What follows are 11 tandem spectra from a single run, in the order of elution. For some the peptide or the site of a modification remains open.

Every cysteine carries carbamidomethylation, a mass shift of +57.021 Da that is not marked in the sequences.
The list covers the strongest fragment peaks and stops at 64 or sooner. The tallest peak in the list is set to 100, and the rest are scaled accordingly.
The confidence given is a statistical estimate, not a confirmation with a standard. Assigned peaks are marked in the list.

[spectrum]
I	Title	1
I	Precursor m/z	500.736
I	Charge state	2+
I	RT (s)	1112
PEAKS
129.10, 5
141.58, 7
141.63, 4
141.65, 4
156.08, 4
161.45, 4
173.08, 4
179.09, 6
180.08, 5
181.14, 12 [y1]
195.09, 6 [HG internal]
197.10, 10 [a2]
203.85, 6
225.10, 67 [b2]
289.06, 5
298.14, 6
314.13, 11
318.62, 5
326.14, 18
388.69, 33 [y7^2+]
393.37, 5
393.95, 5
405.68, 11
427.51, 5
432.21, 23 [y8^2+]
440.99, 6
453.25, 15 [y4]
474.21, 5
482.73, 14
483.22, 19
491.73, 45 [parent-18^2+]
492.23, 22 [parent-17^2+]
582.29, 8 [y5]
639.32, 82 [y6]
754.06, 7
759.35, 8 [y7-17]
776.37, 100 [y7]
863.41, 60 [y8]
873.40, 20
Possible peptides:
1. HSHGETGNR(+6) (prob. 99%)
Share of listed intensity explained: 72%
Backbone bonds with an ion: 6 of 8
Observed mass: 999.457 Da

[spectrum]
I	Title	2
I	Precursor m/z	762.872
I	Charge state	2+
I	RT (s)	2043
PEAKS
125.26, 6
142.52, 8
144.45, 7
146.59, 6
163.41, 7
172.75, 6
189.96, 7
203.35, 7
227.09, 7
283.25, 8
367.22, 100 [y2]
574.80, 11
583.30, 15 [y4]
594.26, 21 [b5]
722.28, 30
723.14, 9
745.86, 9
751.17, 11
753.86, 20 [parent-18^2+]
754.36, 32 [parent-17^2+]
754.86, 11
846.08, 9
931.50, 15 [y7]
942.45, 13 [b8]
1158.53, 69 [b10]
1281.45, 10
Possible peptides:
1. NR(+6)DSDK(+4)TDTDWR(+6) (prob. 50%)
Observed mass: 1523.729 Da

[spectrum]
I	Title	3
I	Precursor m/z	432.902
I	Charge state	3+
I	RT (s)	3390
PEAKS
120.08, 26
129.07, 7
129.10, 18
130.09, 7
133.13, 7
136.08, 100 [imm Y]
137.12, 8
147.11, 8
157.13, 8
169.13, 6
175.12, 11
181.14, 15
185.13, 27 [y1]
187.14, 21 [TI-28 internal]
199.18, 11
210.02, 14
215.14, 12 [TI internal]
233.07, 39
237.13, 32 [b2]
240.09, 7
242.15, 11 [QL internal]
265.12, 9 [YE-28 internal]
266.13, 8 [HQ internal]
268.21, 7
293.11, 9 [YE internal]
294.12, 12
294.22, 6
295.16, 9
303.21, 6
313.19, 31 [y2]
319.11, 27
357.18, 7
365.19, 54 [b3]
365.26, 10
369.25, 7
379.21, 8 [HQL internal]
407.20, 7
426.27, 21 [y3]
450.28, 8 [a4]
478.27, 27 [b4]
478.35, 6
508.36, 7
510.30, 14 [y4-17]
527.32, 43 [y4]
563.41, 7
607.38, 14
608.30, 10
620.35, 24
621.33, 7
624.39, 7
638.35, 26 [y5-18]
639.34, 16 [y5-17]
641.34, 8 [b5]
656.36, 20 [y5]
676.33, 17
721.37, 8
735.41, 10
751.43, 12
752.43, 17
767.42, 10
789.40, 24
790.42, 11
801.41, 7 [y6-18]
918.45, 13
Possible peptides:
1. VHQLYETIQR(+10) (prob. 99%)
Share of listed intensity explained: 51%
Backbone bonds with an ion: 8 of 9
Observed mass: 1295.684 Da

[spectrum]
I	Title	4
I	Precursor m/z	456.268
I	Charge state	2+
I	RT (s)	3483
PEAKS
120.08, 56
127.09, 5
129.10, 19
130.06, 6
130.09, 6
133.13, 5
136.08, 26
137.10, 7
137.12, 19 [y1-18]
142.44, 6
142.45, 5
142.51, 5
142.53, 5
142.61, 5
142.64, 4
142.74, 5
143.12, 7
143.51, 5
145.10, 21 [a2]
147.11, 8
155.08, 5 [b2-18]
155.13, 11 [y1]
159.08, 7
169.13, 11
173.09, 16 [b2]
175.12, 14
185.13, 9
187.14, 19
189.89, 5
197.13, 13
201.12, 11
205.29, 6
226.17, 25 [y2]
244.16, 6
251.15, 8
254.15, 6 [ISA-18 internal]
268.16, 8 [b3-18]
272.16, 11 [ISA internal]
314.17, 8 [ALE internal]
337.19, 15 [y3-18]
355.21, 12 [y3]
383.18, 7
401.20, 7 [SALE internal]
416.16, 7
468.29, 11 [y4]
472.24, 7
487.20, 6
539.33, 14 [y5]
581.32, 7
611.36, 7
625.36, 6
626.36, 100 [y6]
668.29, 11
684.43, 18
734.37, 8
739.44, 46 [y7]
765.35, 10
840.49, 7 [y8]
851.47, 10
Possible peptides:
1. ATISALEAK(+8) (prob. 99%)
Share of listed intensity explained: 46%
Backbone bonds with an ion: 8 of 8
Observed mass: 910.521 Da

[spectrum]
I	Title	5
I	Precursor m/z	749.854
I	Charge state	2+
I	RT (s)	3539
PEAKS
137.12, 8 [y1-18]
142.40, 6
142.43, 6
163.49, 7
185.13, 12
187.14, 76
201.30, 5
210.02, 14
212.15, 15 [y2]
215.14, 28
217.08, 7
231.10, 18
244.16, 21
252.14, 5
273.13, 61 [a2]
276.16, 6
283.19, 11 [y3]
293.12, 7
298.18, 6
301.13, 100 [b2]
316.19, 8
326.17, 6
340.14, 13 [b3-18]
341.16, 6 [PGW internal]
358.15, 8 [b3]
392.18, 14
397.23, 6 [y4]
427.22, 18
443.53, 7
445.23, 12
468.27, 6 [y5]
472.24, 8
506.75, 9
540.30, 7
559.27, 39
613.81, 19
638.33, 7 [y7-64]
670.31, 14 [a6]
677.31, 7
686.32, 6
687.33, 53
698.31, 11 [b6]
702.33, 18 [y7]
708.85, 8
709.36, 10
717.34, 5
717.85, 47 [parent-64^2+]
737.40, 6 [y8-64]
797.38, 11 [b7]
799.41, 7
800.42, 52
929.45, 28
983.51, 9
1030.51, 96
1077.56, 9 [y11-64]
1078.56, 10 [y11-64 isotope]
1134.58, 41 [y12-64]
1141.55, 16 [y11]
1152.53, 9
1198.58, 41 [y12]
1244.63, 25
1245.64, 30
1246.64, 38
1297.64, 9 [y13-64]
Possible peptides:
1. HYGPGWVSM(ox)ANAGK(+8) (prob. 99%)
Share of listed intensity explained: 39%
Backbone bonds with an ion: 8 of 13
Observed mass: 1497.693 Da

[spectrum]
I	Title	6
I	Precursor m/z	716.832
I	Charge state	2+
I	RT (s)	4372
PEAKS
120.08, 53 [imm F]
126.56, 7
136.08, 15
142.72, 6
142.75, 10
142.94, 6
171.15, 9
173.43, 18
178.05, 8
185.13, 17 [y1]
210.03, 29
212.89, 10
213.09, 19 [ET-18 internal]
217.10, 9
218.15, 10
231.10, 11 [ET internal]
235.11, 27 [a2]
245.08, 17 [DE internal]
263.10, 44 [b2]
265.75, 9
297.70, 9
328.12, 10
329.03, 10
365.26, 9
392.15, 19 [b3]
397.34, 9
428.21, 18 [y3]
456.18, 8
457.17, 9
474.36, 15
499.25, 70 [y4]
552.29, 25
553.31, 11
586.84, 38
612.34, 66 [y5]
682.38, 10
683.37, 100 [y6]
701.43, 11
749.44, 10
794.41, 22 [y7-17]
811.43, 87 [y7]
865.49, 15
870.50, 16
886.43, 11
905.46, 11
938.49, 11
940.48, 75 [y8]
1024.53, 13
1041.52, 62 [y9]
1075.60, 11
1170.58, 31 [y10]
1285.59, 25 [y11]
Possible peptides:
1. FDETEQALANER(+10) (prob. 99%)
Share of listed intensity explained: 65%
Backbone bonds with an ion: 10 of 11
Observed mass: 1431.649 Da

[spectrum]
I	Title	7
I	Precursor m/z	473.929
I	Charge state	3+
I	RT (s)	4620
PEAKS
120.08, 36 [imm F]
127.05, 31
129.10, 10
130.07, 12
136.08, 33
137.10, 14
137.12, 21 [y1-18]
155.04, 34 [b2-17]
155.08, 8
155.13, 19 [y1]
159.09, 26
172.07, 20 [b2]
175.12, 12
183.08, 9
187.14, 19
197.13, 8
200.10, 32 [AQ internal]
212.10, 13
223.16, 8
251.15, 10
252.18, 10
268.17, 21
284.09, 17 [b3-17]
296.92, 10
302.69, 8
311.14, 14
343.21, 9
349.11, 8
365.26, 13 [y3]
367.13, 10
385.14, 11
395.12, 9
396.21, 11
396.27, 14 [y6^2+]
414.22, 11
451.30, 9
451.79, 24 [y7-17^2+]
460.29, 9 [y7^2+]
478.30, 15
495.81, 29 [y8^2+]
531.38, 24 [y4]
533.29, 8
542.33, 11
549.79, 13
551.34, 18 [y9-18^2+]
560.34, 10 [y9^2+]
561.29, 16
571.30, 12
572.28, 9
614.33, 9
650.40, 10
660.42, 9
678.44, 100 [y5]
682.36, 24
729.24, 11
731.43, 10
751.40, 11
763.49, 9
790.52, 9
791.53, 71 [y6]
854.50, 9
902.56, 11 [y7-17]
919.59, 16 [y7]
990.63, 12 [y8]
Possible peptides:
1. GNEEAQIFR(+10)PLK(+8) (prob. 99%)
Share of listed intensity explained: 49%
Backbone bonds with an ion: 9 of 11
Observed mass: 1418.765 Da

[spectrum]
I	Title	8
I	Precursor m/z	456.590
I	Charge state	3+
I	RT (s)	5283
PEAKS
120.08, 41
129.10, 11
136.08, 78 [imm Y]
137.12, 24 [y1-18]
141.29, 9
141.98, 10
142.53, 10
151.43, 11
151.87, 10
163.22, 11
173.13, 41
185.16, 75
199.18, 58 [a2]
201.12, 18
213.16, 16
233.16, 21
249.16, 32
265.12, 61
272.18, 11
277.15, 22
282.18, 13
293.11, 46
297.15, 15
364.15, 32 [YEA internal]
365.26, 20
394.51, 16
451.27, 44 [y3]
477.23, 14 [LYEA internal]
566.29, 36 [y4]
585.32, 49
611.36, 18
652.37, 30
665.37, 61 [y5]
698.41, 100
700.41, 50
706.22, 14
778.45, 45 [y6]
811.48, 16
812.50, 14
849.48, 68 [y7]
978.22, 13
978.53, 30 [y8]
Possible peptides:
1. LLYEALVDCK(+8)K(+8) (prob. 98%)
Share of listed intensity explained: 37%
Backbone bonds with an ion: 6 of 10
Observed mass: 1366.748 Da

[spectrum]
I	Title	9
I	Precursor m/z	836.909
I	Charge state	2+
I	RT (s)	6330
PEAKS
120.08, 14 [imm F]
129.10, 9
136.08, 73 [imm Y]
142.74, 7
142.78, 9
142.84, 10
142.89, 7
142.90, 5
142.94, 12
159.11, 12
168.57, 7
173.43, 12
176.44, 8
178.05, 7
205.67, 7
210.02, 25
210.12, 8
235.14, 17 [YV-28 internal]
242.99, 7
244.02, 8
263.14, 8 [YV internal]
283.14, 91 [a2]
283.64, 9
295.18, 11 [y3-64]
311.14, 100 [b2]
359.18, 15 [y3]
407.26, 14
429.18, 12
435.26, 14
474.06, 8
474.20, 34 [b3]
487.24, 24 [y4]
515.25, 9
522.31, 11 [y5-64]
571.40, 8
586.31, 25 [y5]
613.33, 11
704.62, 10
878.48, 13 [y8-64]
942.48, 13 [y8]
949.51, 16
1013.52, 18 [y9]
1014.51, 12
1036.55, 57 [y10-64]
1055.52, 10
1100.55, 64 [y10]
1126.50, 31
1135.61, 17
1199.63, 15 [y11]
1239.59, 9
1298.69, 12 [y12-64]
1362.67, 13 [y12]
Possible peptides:
1. YFYVSAEQVVQGM(ox)K(+8) (prob. 99%)
Share of listed intensity explained: 64%
Backbone bonds with an ion: 8 of 13
Observed mass: 1671.803 Da

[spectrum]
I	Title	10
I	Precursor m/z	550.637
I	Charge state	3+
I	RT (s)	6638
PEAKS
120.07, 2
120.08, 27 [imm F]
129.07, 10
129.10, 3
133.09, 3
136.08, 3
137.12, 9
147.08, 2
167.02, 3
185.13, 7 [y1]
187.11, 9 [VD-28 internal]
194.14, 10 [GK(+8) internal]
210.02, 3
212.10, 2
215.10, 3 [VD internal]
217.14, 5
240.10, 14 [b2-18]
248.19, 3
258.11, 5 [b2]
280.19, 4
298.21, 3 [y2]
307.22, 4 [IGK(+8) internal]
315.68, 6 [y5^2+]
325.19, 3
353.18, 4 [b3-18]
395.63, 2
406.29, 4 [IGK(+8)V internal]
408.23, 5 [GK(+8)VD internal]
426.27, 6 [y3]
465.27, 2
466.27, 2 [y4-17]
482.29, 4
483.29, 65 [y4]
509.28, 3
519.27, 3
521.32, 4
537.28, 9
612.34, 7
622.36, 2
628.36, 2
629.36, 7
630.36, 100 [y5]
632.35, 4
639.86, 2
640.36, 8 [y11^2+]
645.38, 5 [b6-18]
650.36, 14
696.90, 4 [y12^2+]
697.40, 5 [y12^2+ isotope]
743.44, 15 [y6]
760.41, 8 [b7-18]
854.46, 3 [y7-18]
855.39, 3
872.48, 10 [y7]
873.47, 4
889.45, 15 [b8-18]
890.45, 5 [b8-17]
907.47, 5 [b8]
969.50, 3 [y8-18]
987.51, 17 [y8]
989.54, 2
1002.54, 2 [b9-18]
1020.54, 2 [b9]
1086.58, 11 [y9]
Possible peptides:
1. EQIGK(+8)VDEIFGQLR(+10) (prob. 99%)
Share of listed intensity explained: 75%
Backbone bonds with an ion: 11 of 13
Observed mass: 1648.889 Da

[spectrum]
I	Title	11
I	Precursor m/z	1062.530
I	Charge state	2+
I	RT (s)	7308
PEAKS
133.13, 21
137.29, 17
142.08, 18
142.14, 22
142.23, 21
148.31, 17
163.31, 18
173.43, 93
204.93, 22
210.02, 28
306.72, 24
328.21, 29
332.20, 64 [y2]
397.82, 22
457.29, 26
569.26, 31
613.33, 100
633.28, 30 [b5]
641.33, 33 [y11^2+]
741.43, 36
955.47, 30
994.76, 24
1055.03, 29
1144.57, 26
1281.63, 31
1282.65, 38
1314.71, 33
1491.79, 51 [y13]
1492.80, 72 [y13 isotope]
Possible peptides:
1. WFNGQPIHAELSPVTDFR(+10) (prob. 60%)
Observed mass: 2123.045 Da

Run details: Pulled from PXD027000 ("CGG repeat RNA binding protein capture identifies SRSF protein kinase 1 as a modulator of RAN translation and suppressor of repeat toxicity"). Sample from Homo sapiens. Protease for the digest: trypsin. Instrument used: Orbitrap Fusion. Fragmentation used: HCD.